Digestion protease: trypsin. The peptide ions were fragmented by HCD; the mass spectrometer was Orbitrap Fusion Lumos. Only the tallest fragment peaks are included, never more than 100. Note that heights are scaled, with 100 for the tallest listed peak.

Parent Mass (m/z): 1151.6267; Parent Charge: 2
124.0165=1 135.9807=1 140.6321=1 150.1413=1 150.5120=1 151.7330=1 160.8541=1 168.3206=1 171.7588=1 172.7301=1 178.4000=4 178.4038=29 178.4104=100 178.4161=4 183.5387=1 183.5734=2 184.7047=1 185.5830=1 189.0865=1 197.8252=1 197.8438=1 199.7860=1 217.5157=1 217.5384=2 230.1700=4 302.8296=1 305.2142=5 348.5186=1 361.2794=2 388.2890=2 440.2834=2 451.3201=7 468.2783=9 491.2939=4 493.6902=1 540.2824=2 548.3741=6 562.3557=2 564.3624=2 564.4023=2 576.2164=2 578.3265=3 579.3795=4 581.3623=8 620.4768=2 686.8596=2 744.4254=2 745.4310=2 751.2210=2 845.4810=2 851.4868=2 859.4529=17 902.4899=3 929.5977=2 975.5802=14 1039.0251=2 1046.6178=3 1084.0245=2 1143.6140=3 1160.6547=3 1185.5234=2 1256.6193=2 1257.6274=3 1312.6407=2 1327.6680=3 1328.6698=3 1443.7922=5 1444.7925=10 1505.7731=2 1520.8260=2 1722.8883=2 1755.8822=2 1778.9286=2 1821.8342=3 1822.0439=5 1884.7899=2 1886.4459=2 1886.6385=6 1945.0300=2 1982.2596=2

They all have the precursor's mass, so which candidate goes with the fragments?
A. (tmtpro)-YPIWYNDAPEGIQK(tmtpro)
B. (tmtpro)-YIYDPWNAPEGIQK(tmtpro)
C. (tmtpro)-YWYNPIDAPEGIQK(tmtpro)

Option B. b and y ions with a match: 7 for A, 12 for B and 7 for C.

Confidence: 0.99
Peak assignments:
859.4529	b4+
975.5802	y6+
468.2783	b1+
581.3623	b2+
451.3201	y1+
305.2142	whole tag
1443.7922	y10+
579.3795	y2+
1046.6178	y7+
1328.6698	b8+ 13C
1327.6680	b8+
1257.6274	b7+ 13C
1160.6547	y8+
1256.6193	b7+
440.2834	a1+
562.3557	y2-NH3+
744.4254	b3+